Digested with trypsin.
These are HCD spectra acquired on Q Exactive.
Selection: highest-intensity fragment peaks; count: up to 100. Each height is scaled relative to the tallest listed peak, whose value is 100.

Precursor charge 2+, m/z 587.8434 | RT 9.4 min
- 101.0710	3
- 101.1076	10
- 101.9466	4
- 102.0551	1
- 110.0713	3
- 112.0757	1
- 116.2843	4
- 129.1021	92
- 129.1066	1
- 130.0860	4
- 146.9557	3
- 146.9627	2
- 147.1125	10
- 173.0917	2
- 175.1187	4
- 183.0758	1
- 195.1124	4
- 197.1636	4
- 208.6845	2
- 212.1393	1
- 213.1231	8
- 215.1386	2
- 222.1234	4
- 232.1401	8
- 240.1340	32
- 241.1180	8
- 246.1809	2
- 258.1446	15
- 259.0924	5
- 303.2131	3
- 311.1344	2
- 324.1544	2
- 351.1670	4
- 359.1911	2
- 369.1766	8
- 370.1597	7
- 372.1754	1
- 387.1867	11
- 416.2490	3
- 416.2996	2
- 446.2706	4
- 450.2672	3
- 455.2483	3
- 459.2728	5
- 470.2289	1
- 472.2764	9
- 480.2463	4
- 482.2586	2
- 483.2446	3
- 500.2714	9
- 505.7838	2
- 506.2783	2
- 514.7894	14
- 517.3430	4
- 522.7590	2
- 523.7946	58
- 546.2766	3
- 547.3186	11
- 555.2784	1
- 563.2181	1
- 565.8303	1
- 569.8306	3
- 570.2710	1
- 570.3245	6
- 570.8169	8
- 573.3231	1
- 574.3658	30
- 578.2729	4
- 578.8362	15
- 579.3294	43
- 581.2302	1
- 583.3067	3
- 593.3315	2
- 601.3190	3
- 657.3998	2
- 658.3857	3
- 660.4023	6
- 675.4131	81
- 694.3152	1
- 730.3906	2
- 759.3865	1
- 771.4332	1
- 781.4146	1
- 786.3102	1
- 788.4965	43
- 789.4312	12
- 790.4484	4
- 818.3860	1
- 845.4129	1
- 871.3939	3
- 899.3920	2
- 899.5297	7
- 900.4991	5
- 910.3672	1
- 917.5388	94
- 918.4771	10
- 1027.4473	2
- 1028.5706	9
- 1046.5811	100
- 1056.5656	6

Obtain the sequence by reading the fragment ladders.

Neutral mass 1173.672 Da (precursor m/z 587.8434, 2+).

Series: y; read from: C-terminus; start: water plus a proton (19.018):
y1 147.1125: +128.0947 = K
y2 303.2131: +156.1006 = R
y3 416.2996: +113.0865 = L/I
y4 517.3430: +101.0434 = T
y5 574.3658: +57.0228 = G
y6 675.4131: +101.0473 = T
y7 788.4965: +113.0834 = L/I
y8 917.5388: +129.0423 = E
y9 1046.5811: +129.0423 = E
Whole peptide (MH+) minus the last y ion: 128.10 = K

b ladder from the N-terminus, baseline proton = 1.007:
b2 258.1446: +257.1373 = tentatively E + K, or R + T, order unknown
b3 387.1867: +129.0421 = E
b4 500.2714: +113.0847 = L/I
b5 601.3190: +101.0476 = T
b7 759.3865: +158.0675 = tentatively A + S, or G + T, order unknown
b9 1028.5706: +269.1841 = tentatively L/I + R, order unknown
What is left from the last b ion to MH+ less water: 128.10 = K

Spectrum assigned to KEEITGTLRK (calc. 1173.672 Da). Telling L from I takes more than these masses.

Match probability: 0.99
Ion assignments:
147.11  y1
303.21  y2
416.30  y3
517.34  y4
574.37  y5
675.41  y6
788.50  y7
917.54  y8
459.27  y8^2+
1046.58  y9
523.79  y9^2+
258.14  b2
387.19  b3
500.27  b4
601.32  b5
759.39  b7
1028.57  b9
514.79  b9^2+
129.10  y1-H2O
130.09  y1-NH3
657.40  y6-H2O
658.39  y6-NH3
899.53  y8-H2O
450.27  y8-H2O^2+
240.13  b2-H2O
241.12  b2-NH3
369.18  b3-H2O
370.16  b3-NH3
482.26  b4-H2O
483.24  b4-NH3
583.31  b5-H2O
505.78  b9-H2O^2+
506.28  b9-NH3^2+
101.11  a1
359.19  a3
472.28  a4
573.32  a5
578.84  p-H2O^2+
579.33  p-NH3^2+
215.14  int. IT
259.09  int. EE
372.18  int. EEI
102.06  imm E